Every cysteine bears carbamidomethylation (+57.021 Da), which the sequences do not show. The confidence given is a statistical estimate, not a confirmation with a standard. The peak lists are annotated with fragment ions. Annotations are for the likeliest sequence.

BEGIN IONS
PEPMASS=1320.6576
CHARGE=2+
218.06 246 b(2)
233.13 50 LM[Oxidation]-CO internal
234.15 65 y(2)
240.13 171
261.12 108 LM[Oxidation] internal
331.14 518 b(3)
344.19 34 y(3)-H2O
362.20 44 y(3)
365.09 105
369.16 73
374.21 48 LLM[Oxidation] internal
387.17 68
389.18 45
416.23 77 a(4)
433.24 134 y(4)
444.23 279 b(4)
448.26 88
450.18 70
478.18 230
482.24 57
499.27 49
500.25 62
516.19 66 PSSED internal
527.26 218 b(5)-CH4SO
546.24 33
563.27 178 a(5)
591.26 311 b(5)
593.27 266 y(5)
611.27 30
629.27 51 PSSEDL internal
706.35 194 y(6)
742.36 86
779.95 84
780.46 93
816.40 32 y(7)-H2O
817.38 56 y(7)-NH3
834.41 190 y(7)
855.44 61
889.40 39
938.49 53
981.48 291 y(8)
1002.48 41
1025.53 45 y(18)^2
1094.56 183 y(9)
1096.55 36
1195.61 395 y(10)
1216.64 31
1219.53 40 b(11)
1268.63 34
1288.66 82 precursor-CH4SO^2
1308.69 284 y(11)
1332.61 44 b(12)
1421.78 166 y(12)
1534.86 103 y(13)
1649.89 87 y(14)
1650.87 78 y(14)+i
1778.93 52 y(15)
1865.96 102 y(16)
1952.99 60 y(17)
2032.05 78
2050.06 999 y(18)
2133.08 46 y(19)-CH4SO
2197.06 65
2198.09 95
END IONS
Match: GCLLM[Oxidation]PSSEDLLLTLFQLCAQSK 99%
Mods: oxidation on M5
Chemical formula: C114H190N28O37S3
Error: -0.1 ppm
Protein: E3 ubiquitin-protein ligase listerin (LTN1, O94822)
Protein positions: 836-858
Organism: Homo sapiens

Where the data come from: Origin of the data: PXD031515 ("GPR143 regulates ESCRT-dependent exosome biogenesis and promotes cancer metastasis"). Biological source: Homo sapiens. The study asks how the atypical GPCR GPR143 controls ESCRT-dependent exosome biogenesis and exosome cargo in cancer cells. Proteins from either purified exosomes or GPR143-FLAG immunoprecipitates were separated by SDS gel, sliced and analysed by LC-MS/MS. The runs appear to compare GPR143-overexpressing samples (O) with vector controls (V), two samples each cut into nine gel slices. The instrument was Q Exactive.